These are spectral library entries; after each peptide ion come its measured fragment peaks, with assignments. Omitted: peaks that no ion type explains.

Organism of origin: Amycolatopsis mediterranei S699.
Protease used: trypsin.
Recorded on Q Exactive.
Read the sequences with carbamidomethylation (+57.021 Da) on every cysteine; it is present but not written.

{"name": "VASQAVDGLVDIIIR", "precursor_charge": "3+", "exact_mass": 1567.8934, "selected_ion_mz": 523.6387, "ions": [[143.118,1148,"a2"],[171.113,1243,"b2"],[175.119,3196,"y1"],[215.103,772,"VD internal"],[216.097,694,"SQ internal"],[271.177,881,"y2-NH3"],[286.141,597,"AVD internal"],[288.204,1795,"y2"],[401.283,4362,"y3"],[457.238,1141,"b5"],[514.367,4622,"y4"],[629.395,9999,"y5"],[728.463,3431,"y6"]]}
Conf.: very high, 99%

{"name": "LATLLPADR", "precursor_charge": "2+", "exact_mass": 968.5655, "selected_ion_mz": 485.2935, "ions": [[70.066,1730,"P immonium"],[74.060,1228,"T immonium"],[86.097,9999,"L/I immonium"],[157.133,1454,"a2"],[175.119,2462,"y1"],[185.128,1931,"b2"],[187.144,871,"TL-CO internal"],[215.139,1120,"TL internal"],[268.164,1396,"b3-H2O"],[286.175,929,"b3"],[381.249,722,"b4-H2O"],[441.207,481,"y4-NH3"],[458.235,6308,"y4"],[571.317,2593,"y5"],[684.403,1230,"y6"],[785.451,2225,"y7"],[856.488,684,"y8"]]}
Conf.: high, 90%

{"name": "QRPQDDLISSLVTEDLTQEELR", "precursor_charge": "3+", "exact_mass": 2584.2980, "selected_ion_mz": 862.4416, "ions": [[201.123,1586,"IS internal"],[285.166,534,"b2"],[288.202,688,"y2"],[346.123,1537,"TED internal"],[417.246,837,"y3"],[427.211,1976,"b7++"],[483.755,3078,"b8++"],[518.260,1849,"b9-H2O++"],[527.267,468,"b9++"],[546.284,1966,"y4"],[561.781,3733,"b10-H2O++"],[562.274,442,"b10-NH3++"],[618.320,2097,"b11-H2O++"],[674.341,2780,"y5"],[740.328,1444,"b6"],[775.394,5620,"y6"],[853.415,5454,"b7"],[888.482,2842,"y7"],[938.504,552,"a8"],[966.495,2932,"b8"],[1003.507,4877,"y8"],[1053.535,649,"b9"],[1122.564,2629,"b10-H2O"],[1132.547,4248,"y9"],[1140.558,1604,"b10"],[1215.585,523,"y10-H2O"],[1225.648,574,"a11"],[1233.594,9999,"y10"],[1235.616,507,"b11-H2O"],[1253.638,2312,"b11"],[1332.666,4514,"y11"],[1352.698,1701,"b12"]]}
Conf.: very high, 99%

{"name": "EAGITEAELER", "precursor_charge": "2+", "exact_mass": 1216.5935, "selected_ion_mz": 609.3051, "ions": [[84.045,323,"E-H2O immonium"],[86.097,4118,"L/I immonium"],[102.055,283,"a1"],[143.118,2341,"GI-CO internal"],[171.112,369,"GI internal"],[173.092,1615,"a2"],[175.119,1521,"y1"],[183.077,1910,"b2-H2O"],[201.086,819,"b2"],[231.097,348,"TE internal"],[258.109,1929,"b3"],[304.161,313,"y2"],[343.195,1077,"AGIT internal"],[417.243,710,"y3"],[454.228,850,"b5-H2O"],[546.285,960,"y4"],[617.324,3286,"y5"],[746.369,3130,"y6"],[847.415,9999,"y7"],[1017.521,2600,"y9"]]}
Conf.: very high, 99%

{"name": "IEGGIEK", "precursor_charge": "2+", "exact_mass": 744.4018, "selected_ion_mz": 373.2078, "ions": [[84.044,172,"E-H2O immonium"],[84.081,403,"K-NH3 immonium"],[86.097,9999,"L/I immonium"],[102.055,389,"E immonium"],[129.102,638,"y1-H2O"],[130.086,265,"y1-NH3"],[143.118,154,"GI-CO internal"],[147.112,667,"y1"],[171.113,157,"GI internal"],[215.139,2043,"a2"],[228.134,374,"GGI internal"],[243.133,758,"b2"],[244.092,212,"EGG internal"],[258.144,829,"y2-H2O"],[276.155,1067,"y2"],[329.181,342,"a4"],[339.165,181,"b4-H2O"],[357.175,410,"b4"],[389.241,192,"y3"],[446.261,233,"y4"],[503.281,2539,"y5"],[614.314,566,"y6-H2O"],[632.323,1737,"y6"]]}
Conf.: very high, 99%

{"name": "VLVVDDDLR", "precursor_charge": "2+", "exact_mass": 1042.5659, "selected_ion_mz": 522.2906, "ions": [[86.097,8621,"L/I immonium"],[175.119,2002,"y1"],[185.165,9999,"a2"],[213.160,7210,"b2"],[288.203,5206,"y2"],[312.227,526,"b3"],[403.228,600,"y3"],[518.256,1942,"y4"],[633.283,3524,"y5"],[732.352,6353,"y6"],[831.423,7682,"y7"]]}
Conf.: very high, 99%